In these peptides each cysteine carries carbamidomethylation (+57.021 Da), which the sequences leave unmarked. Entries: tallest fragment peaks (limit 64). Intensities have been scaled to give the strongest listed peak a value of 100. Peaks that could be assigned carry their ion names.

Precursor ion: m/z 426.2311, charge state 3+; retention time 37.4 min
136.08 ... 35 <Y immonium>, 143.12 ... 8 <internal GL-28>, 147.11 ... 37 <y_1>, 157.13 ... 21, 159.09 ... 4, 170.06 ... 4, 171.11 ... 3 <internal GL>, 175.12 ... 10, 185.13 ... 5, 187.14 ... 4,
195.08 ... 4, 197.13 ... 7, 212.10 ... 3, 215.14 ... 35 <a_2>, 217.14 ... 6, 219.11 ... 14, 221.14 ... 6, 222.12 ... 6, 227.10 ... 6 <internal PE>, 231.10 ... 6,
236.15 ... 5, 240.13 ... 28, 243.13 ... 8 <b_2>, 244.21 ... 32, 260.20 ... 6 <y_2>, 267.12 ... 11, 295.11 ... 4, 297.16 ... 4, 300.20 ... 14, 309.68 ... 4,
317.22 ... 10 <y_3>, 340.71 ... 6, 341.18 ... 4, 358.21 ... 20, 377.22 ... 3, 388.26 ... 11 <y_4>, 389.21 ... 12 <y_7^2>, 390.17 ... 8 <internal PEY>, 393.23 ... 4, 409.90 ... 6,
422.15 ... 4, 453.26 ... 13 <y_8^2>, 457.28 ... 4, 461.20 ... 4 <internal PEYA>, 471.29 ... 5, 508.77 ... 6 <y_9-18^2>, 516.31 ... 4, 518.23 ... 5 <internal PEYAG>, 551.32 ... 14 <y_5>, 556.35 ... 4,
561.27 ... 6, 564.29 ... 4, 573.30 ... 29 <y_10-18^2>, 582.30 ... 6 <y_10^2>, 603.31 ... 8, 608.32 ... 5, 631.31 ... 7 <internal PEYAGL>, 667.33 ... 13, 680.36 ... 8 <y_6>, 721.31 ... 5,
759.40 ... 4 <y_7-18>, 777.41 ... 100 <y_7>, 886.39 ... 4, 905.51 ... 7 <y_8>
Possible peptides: {"LEEKPEYAGLK": "99%"}
Modified residues: none
Formula: C58H93N13O19
Calculated monoisotopic mass: 1275.6711 Da
Mass error: +0.3 ppm
Matched intensity: 55%
Species: Entamoeba histolytica
Neutral mass: 1275.671 Da
Order taken from the database: none

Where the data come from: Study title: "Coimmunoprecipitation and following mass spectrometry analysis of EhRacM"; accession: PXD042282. The analysed material came from Entamoeba histolytica HM-1:IMSS. DSP crosslinking, anti-HA agarose immunoprecipitation, HA-peptide elution; SP3 cleanup, reduction/alkylation, on-bead trypsin digestion; nanoLC C18 reverse-phase, Orbitrap Fusion Lumos DDA with HCD; Mascot/Scaffold search. The peptides result from digestion with trypsin. MS/MS acquired on Orbitrap Fusion Lumos.